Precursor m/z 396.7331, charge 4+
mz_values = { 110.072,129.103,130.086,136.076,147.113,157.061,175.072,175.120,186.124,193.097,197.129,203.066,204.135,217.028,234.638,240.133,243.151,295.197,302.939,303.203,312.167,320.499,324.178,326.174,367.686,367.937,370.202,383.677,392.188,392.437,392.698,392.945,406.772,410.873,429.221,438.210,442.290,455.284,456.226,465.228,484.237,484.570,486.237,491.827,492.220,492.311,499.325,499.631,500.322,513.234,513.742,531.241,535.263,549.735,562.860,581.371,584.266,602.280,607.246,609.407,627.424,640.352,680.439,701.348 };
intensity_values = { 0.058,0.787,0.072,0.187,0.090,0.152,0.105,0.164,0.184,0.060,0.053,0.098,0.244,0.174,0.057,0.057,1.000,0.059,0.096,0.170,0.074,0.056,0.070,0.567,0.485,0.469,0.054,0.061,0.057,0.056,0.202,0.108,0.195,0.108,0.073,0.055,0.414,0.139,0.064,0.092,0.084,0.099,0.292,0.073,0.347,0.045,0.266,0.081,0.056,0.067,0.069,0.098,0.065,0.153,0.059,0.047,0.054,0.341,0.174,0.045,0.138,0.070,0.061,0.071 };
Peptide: SDEKAAVAGKKPVVGK (confidence 0.99)
Mass error: -0.6 ppm
Matched intensity: 36%
Bond coverage: 12 of 15
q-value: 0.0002
Source protein: Large ribosomal subunit protein uL4 (RPL4, P36578)
Position in protein: 365-380
Species: Homo sapiens
Residues the ladder does not order: E3-K4, G9-K10, P12-V13
Peak labels:
- 129.103: y1-H2O
- 130.086: y1-NH3
- 147.113: y1
- 175.072: a2
- 186.124: y2-H2O
- 203.066: b2
- 204.135: y2
- 295.197: y9 3+
- 303.203: y3
- 406.772: y8 2+
- 442.290: y9 2+
- 491.827: y10 2+
- 499.325: y5
- 499.631: y15 3+
- 513.234: b5-H2O
- 531.241: b5
- 562.860: y12 2+
- 584.266: b6-H2O
- 602.280: b6
- 627.424: y6
- 701.348: b7

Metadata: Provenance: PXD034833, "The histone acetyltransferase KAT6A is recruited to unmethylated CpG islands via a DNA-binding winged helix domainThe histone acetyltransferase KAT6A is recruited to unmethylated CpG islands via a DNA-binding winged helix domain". Species sampled: Homo sapiens. Recorded for this sample: strain: HEK293; material: cells; extract: FLAG immunoprecipitation. The protein sample was treated with trypsin for digestion. Measured on Q Exactive HF (HCD).